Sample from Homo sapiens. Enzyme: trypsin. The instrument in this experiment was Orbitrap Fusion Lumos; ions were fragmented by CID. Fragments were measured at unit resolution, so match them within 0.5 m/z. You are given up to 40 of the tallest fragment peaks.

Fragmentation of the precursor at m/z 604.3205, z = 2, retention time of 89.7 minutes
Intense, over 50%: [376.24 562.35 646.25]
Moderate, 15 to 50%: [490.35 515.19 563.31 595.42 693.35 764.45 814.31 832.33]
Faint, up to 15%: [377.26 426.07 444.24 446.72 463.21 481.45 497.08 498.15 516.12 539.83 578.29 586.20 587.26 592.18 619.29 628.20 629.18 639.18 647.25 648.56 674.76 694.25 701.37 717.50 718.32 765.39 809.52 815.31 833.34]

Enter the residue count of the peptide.
8 residues.

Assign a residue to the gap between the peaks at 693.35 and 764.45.
The gap comes to 71.10. The residue that fits is alanine (A), residue mass 71.04.

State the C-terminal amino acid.
Lysine (K).

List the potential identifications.
DLSQAMWK(+229.16)
Probability correct: 99%
Close rivals: none in contention

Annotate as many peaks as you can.
376.24: y1+, 377.26: y1+ isotope, 426.07: b4-H2O+, 444.24: b4+, 446.72: y5++, 490.35: y6++, 515.19: b5+, 516.12: b5+ isotope, 562.35: y2+, 563.31: y2+ isotope, 595.42: parent-H2O++, 628.20: b6-H2O+, 646.25: b6+, 647.25: b6+ isotope, 693.35: y3+, 694.25: y3+ isotope, 764.45: y4+, 765.39: y4+ isotope, 814.31: b7-H2O+, 832.33: b7+, 833.34: b7+ isotope